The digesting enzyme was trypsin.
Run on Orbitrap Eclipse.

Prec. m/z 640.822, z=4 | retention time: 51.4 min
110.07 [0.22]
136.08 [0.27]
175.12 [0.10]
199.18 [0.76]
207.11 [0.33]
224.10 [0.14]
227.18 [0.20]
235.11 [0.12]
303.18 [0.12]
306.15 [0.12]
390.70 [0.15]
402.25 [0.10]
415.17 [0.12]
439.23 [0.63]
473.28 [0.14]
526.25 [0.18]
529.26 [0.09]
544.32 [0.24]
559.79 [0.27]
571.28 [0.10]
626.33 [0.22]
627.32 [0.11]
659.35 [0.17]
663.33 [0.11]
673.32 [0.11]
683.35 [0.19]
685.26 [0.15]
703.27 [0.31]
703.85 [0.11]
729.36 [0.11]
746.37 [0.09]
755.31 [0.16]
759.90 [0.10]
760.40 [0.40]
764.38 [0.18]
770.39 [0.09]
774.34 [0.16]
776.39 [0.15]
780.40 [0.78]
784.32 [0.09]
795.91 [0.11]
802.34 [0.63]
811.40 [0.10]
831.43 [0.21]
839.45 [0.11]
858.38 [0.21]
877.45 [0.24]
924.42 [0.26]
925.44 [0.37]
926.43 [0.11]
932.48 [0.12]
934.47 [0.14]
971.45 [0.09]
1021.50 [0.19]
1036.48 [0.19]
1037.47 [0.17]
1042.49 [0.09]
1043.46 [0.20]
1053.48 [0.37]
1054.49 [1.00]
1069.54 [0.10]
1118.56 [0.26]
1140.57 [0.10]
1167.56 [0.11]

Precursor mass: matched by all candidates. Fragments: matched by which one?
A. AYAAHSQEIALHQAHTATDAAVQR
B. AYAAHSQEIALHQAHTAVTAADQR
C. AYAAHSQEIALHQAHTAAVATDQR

Choice A (AYAAHSQEIALHQAHTATDAAVQR). The matched b and y ions number 18 for A, 14 for B and 15 for C.

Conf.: confident, 99%
Ions assigned:
mz,ion
110.07,imm. H
136.08,imm. Y
175.12,y1
207.11,a2
235.11,b2
303.18,y2
306.15,b3
402.25,y3
473.28,y4
544.32,y5
659.35,y6
746.37,b14²⁺
759.90,y14²⁺
760.40,y7
831.43,y8
858.38,b8
932.48,y9
971.45,b9
1042.49,b10
1069.54,y10
1140.57,y11